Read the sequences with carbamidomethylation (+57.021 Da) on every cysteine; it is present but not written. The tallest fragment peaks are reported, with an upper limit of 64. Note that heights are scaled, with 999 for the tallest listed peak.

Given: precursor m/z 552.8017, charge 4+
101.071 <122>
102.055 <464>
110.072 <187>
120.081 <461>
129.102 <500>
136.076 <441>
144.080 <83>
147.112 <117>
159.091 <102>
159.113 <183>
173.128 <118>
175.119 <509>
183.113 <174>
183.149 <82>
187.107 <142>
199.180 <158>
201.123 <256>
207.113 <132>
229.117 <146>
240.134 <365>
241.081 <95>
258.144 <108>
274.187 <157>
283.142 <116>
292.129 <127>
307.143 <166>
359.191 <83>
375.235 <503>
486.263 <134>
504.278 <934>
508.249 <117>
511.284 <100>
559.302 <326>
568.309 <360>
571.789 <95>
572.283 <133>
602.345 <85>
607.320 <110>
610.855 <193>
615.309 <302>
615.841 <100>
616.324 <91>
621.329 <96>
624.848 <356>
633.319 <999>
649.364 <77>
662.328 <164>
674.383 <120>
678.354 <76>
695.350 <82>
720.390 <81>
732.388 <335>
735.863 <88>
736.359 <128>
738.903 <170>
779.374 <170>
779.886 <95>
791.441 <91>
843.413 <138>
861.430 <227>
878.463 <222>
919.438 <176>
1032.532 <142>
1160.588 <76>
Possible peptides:
1. EKTVAVLEHQLVEVEETVR (firm, 99%)
Modifications: none
Formula: C96H162N26O33
Theoretical neutral mass: 2207.1798 Da
Bond coverage: 11 of 18
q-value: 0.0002
Protein: Tripartite motif-containing protein 72 (Trim72, Q1XH17)
Protein positions: 148-166
Organism: Mus musculus
Residues the ladder does not order: E1-K2, V4-Q10
Explained peaks:
101.071 <122> imm(Q)
102.055 <464> a1
110.072 <187> imm(H)
120.081 <461> ?
129.102 <500> ?
136.076 <441> ?
144.080 <83> ?
147.112 <117> ?
159.091 <102> ?
159.113 <183> ?
173.128 <118> int TV-CO
175.119 <509> y1
183.113 <174> int TV-H2O
183.149 <82> ?
187.107 <142> ?
199.180 <158> ?
201.123 <256> int TV
207.113 <132> ?
229.117 <146> int VE
240.134 <365> b2-H2O
241.081 <95> ?
258.144 <108> b2
274.187 <157> y2
283.142 <116> ?
292.129 <127> ?
307.143 <166> ?
359.191 <83> b3
375.235 <503> y3
486.263 <134> y4-H2O
504.278 <934> y4
508.249 <117> int LEHQ
511.284 <100> b5-H2O
559.302 <326> b10-H2O++
568.309 <360> b10++
571.789 <95> ?
572.283 <133> ?
602.345 <85> ?
607.320 <110> ?
610.855 <193> ?
615.309 <302> y5-H2O
615.841 <100> b11-H2O++
616.324 <91> ?
621.329 <96> ?
624.848 <356> b11++
633.319 <999> y5
649.364 <77> ?
662.328 <164> ?
674.383 <120> b12++
678.354 <76> ?
695.350 <82> ?
720.390 <81> ?
732.388 <335> y6
735.863 <88> ?
736.359 <128> ?
738.903 <170> b13++
779.374 <170> ?
779.886 <95> ?
791.441 <91> ?
843.413 <138> y7-H2O
861.430 <227> y7
878.463 <222> ?
919.438 <176> ?
1032.532 <142> ?
1160.588 <76> ?
Further peaks fit a co-eluting peptide: VSFYQLSHFLQCK (3+), giving 147.112 y1; 187.107 b2; 307.143 y2; 695.350 y5; 919.438 y7; 1032.532 y8; 1160.588 y9

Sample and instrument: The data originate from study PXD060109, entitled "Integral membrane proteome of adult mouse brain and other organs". The material is from Mus musculus. The sample: genotype: wild type; material: heart; extract: integral membrane fraction (carbonate-extracted); time: adult. The proteins underwent trypsin digestion.